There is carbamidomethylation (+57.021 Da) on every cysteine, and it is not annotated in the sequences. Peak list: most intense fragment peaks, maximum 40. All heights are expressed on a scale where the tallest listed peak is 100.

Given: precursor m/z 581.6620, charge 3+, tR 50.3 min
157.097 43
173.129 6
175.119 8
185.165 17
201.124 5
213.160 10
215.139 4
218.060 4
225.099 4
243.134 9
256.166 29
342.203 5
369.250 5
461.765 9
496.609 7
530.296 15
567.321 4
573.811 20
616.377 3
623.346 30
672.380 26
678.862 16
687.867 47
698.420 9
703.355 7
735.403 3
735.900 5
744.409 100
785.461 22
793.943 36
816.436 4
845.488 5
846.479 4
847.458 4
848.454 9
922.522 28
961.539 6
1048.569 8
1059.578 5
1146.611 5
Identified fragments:
b1: 157.097
y1: 175.119
internal VL-28: 185.165
internal VL: 213.160
internal LE-28: 215.139
internal SH: 225.099
internal LE: 243.134
b2: 256.166
internal VLE: 342.203
b3: 369.250
y8(2+): 461.765
y13(3+): 496.609
y9(2+): 530.296
y10(2+): 573.811
y11(2+): 623.346
y6: 672.380
y12-18(2+): 678.862
y12(2+): 687.867
b13(2+): 735.403
y13-17(2+): 735.900
y13(2+): 744.409
y7: 785.461
y14(2+): 793.943
y8: 922.522
y9: 1059.578
y10: 1146.611
Best match: (carb)-LVLEVSHHLGQNVVR, 85%
Molecular formula: C76H127N25O22 | Theoretical neutral mass: 1741.9588 Da | Error: +3.1 ppm | Matched intensity: 87% | Backbone bonds with an ion: 11 of 14 | Measured neutral mass: 1741.964 Da

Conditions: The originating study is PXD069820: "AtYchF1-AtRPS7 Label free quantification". Sampled organism(s): Arabidopsis thaliana. The sample: material: whole seedlings; time: 11 days old. Digestion was done with trypsin. Instrument: Orbitrap Fusion Lumos; fragmentation: HCD.